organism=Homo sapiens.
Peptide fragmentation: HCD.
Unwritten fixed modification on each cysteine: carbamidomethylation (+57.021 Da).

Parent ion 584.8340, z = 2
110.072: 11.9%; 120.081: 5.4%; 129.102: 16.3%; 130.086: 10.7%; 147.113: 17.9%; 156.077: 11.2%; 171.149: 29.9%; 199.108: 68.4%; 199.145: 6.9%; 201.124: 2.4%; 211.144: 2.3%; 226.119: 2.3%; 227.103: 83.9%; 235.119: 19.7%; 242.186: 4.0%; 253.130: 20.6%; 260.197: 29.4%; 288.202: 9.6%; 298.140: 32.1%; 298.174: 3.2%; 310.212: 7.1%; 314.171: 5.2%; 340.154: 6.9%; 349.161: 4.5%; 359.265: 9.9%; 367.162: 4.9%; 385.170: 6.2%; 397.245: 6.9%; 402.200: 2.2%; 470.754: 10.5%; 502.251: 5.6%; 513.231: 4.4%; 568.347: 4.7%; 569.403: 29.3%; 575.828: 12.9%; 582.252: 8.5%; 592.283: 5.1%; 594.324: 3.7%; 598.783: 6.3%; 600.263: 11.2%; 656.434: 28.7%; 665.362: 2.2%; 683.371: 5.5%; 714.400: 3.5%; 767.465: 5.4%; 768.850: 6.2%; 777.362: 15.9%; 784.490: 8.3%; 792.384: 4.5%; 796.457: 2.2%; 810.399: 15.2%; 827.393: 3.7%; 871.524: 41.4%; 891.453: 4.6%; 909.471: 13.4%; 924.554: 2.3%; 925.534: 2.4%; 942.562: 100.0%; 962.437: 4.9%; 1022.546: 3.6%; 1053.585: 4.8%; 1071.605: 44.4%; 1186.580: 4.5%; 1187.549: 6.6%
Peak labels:
y1 147.11
y2 260.20
y3 359.27
y5 569.40
y6 656.43
y7 784.49
y8 871.52
y9 942.56
y10 1071.61
b2 227.10
b3 298.14
b4 385.17
b5 513.23
b6 600.26
b8 810.40
b9 909.47
b10 1022.55
y1-18 129.10
y1-17 130.09
y2-18 242.19
y7-17 767.47
y9-18 924.55
y9-17 925.53
y10-18 1053.59
b4-18 367.16
b6-18 582.25
b8-18 792.38
b9-18 891.45
a2 199.11
precursor-18^2 575.83
internal PL 211.14
internal SPL 298.17
internal PLV 310.21
internal SPLV 397.25
Suggested sequence: PEASQSPLVLK (firm)
Elemental formula: C52H89N13O17 | Calculated monoisotopic mass: 1167.6499 Da | Explained intensity: 74% | Backbone bonds with an ion: 9 of 10 | Observed mass: 1167.653 Da